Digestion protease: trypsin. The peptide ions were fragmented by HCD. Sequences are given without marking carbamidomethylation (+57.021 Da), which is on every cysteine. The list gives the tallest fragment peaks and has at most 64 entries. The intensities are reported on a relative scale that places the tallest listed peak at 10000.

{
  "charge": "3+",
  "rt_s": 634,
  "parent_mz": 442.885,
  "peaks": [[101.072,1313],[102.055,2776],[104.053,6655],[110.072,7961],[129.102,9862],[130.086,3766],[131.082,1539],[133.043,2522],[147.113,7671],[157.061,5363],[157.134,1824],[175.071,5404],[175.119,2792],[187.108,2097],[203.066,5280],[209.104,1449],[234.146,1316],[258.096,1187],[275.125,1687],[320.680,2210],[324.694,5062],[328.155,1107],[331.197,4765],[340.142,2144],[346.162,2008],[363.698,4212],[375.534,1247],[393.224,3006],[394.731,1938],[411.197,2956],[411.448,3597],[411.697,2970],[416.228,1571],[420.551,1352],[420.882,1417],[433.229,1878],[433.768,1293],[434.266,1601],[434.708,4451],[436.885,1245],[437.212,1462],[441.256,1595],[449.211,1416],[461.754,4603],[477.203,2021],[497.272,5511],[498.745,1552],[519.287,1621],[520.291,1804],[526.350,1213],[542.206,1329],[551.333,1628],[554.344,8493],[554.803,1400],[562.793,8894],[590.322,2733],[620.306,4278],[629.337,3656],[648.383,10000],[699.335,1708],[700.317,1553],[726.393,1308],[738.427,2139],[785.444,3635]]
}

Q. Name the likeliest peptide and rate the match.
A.
- SDMAHHPTFRK (secure, 99%)

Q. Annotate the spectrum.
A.
- 104.053: imm M
- 110.072: imm H
- 129.102: y_1-H2O
- 130.086: y_1-NH3
- 147.113: y_1
- 175.071: a_2
- 203.066: b_2
- 209.104: int(AH)
- 275.125: int(HH)
- 324.694: y_5++
- 340.142: int(MAH)
- 346.162: int(AHH)
- 375.534: y_9+++
- 393.224: y_6++
- 436.885: prec-H2O+++
- 437.212: prec-NH3+++
- 461.754: y_7++
- 477.203: int(MAHH)
- 497.272: y_8++
- 542.206: b_5
- 551.333: y_4
- 562.793: y_9++
- 620.306: y_10++
- 648.383: y_5
- 785.444: y_6